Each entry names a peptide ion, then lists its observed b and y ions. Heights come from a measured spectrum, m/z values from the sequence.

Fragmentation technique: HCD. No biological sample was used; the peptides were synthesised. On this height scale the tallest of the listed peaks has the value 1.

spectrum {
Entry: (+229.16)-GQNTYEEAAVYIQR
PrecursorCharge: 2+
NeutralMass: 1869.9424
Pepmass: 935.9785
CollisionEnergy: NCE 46
Ion m/z	norm. int.	Ion
175.119	1.00	y(1)
287.192	0.66	b(1)
303.178	0.21	y(2)
415.250	0.51	b(2)
416.262	0.17	y(3)
529.293	0.67	b(3)
579.325	0.14	y(4)
630.341	0.95	b(4)
678.393	0.07	y(5)
793.404	0.52	b(5)
820.468	0.15	y(7)
922.447	0.59	b(6)
949.510	0.06	y(8)
1051.489	0.52	b(7)
1078.553	0.06	y(9)
1122.526	0.30	b(8)
1193.564	0.12	b(9)
1241.616	0.03	y(10)
1292.632	0.01	b(10)
1342.664	0.01	y(11)
1456.707	0.01	y(12)
}

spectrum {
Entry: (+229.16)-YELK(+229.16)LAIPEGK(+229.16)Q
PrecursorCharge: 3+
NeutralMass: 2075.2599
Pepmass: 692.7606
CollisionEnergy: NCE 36
Ion m/z	norm. int.	Ion
393.234	0.05	b(1)
394.229	0.18	y(5)++
450.771	0.01	y(6)++
496.813	0.15	b(4)++
504.334	0.02	y(2)
522.276	0.07	b(2)
553.355	0.28	b(5)++
561.356	0.16	y(3)
588.873	1.00	b(6)++
635.360	0.04	b(3)
645.415	0.65	b(7)++
690.398	0.06	y(4)
721.461	0.03	y(9)++
758.463	0.03	b(9)++
778.003	0.04	y(10)++
787.451	0.67	y(5)
842.524	0.03	y(11)++
900.535	0.07	y(6)
971.572	0.04	y(7)
992.618	0.02	b(4)
1084.656	0.02	y(8)
1105.702	0.03	b(5)
1176.739	0.05	b(6)
1289.823	0.04	b(7)
}

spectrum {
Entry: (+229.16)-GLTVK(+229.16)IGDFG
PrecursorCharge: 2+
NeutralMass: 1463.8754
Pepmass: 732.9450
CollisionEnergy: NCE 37
Ion m/z	norm. int.	Ion
287.192	0.09	b(1)
400.276	0.10	b(2)
479.328	0.23	b(5)++
501.323	0.14	b(3)
535.871	0.10	b(6)++
564.381	0.06	b(7)++
600.392	0.16	b(4)
621.895	1.00	b(8)++
695.429	0.07	b(9)++
865.498	0.13	y(6)
957.650	0.02	b(5)
964.567	0.07	y(7)
1065.614	0.08	y(8)
1178.698	0.03	y(9)
}

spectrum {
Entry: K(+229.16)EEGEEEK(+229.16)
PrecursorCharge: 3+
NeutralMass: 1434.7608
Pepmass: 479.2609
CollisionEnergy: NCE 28
Ion m/z	norm. int.	Ion
244.158	0.15	b(2)++
253.163	0.03	y(2)++
308.679	0.16	b(3)++
337.190	0.03	b(4)++
376.276	1.00	y(1)
401.711	0.12	b(5)++
466.232	0.06	b(6)++
487.308	0.85	b(2)
505.318	0.88	y(2)
530.753	0.04	b(7)++
616.350	0.57	b(3)
634.361	0.74	y(3)
673.372	0.41	b(4)
763.404	0.08	y(4)
802.414	0.35	b(5)
820.425	0.08	y(5)
931.457	0.06	b(6)
}

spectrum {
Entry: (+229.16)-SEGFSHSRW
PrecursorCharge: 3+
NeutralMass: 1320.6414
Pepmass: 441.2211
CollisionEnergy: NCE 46
Ion m/z	norm. int.	Ion
205.097	0.06	y(1)
293.148	0.05	y(4)++
317.202	0.43	b(1)
361.198	0.07	y(2)
446.245	1.00	b(2)
448.230	0.39	y(3)
503.266	0.86	b(3)
585.289	0.15	y(4)
650.335	0.11	b(4)
672.321	0.09	y(5)
737.367	0.03	b(5)
819.390	0.02	y(6)
876.411	0.02	y(7)
}

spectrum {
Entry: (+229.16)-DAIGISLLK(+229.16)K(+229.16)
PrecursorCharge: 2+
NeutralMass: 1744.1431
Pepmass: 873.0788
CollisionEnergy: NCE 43
Ion m/z	norm. int.	Ion
345.197	1.00	b(1)
376.276	0.69	y(1)
416.234	0.96	b(2)
523.871	0.04	y(5)++
529.318	0.40	b(3)
586.340	0.67	b(4)
608.923	0.05	y(7)++
685.445	0.04	b(9)++
699.424	0.23	b(5)
700.984	0.05	y(9)++
733.534	0.24	y(2)
786.456	0.28	b(6)
846.618	0.15	y(3)
899.540	0.10	b(7)
959.702	0.07	y(4)
1012.624	0.07	b(8)
1046.734	0.15	y(5)
1159.818	0.04	y(6)
1216.839	0.11	y(7)
}

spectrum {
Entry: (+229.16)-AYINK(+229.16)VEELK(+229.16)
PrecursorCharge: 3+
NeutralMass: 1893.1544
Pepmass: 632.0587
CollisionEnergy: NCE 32
Ion m/z	norm. int.	Ion
301.207	0.73	b(1)
376.276	0.93	y(1)
464.271	0.47	b(2)
489.360	0.67	y(2)
524.831	0.73	b(5)++
574.366	1.00	b(6)++
577.355	0.27	b(3)
602.389	0.20	y(6)++
618.402	0.67	y(3)
638.887	0.87	b(7)++
659.411	0.60	y(7)++
691.398	0.20	b(4)
703.408	0.87	b(8)++
715.953	0.60	y(8)++
747.445	0.87	y(4)
759.950	0.40	b(9)++
797.484	0.87	y(9)++
846.513	0.47	y(5)
}

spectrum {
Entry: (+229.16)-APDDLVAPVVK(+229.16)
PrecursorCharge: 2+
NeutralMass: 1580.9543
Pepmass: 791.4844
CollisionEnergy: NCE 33
Ion m/z	norm. int.	Ion
301.207	0.95	b(1)
376.276	0.63	y(1)
475.344	0.31	y(2)
513.287	0.32	b(3)
628.314	0.67	b(4)
671.465	1.00	y(4)
741.398	0.24	b(5)
742.502	0.54	y(5)
840.466	0.46	b(6)
841.571	0.13	y(6)
911.504	0.48	b(7)
954.655	0.31	y(7)
1069.682	0.17	y(8)
1107.625	0.09	b(9)
1206.693	0.12	b(10)
1281.762	0.43	y(10)
}

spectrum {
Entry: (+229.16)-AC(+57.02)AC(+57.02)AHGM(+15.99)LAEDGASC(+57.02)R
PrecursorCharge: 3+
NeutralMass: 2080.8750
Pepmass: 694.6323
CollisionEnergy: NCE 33
Ion m/z	norm. int.	Ion
175.119	0.11	y(1)
422.182	0.10	y(3)
450.705	0.84	b(6)++
461.238	0.07	b(2)
479.215	1.00	b(7)++
532.275	0.16	b(3)
550.240	0.79	y(5)
552.733	0.99	b(8)++
609.275	0.40	b(9)++
644.794	0.32	b(10)++
660.277	0.24	y(12)++
665.267	0.32	y(6)
692.306	0.36	b(4)
709.315	0.21	b(11)++
763.343	0.94	b(5)
766.828	0.29	b(12)++
794.310	0.46	y(7)
795.339	0.20	b(13)++
865.347	0.80	y(8)
900.402	0.14	b(6)
978.431	0.45	y(9)
1125.466	0.12	y(10)
1182.488	0.33	y(11)
}

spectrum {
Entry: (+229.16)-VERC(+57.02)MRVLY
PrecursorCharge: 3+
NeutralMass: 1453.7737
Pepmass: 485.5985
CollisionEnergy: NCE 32
Ion m/z	norm. int.	Ion
182.081	1.00	y(1)
295.165	0.20	y(2)
307.695	0.43	b(3)++
329.239	0.25	b(1)
387.710	0.18	b(4)++
453.230	0.27	b(5)++
458.281	0.38	b(2)
499.257	0.45	y(7)++
531.281	0.12	b(6)++
550.335	0.18	y(4)
563.778	0.22	y(8)++
681.375	0.30	y(5)
841.406	0.48	y(6)
}

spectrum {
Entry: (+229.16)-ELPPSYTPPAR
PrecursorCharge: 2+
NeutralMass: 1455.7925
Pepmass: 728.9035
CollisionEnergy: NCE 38
Ion m/z	norm. int.	Ion
175.119	0.18	y(1)
343.209	0.03	y(3)
359.213	1.00	b(1)
440.262	0.27	y(4)
444.732	0.03	y(8)++
472.297	0.56	b(2)
493.259	0.10	y(9)++
541.309	0.04	y(5)
569.350	0.07	b(3)
704.373	0.03	y(6)
753.434	0.06	b(5)
791.405	0.04	y(7)
888.457	0.14	y(8)
916.498	0.06	b(6)
985.510	0.47	y(9)
1017.545	0.05	b(7)
1098.594	0.10	y(10)
}

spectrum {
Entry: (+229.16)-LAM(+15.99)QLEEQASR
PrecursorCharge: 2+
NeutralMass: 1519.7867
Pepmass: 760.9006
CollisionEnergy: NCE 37
Ion m/z	norm. int.	Ion
175.119	0.59	y(1)
262.151	0.10	y(2)
333.188	0.14	y(3)
343.254	1.00	b(1)
414.291	0.62	b(2)
461.247	0.52	y(4)
561.327	0.10	b(3)
590.289	0.47	y(5)
689.385	0.21	b(4)
719.332	0.19	y(6)
802.469	0.10	b(5)
832.416	0.24	y(7)
931.512	0.10	b(6)
960.474	0.28	y(8)
1060.555	0.08	b(7)
1178.547	0.05	y(10)
1188.613	0.02	b(8)
1259.650	0.03	b(9)
1346.682	0.02	b(10)
}

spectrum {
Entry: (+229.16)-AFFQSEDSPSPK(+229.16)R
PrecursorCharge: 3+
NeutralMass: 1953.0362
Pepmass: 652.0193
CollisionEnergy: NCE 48
Ion m/z	norm. int.	Ion
175.119	0.49	y(1)
301.207	1.00	b(1)
315.218	0.08	y(3)++
358.734	0.01	y(4)++
407.261	0.05	y(5)++
448.276	0.66	b(2)
450.777	0.19	y(6)++
595.344	0.22	b(3)
629.430	0.03	y(3)
716.462	0.03	y(4)
723.403	0.09	b(4)
810.435	0.03	b(5)
813.514	0.03	y(5)
900.546	0.08	y(6)
939.477	0.01	b(6)
1054.504	0.03	b(7)
1231.648	0.01	y(9)
}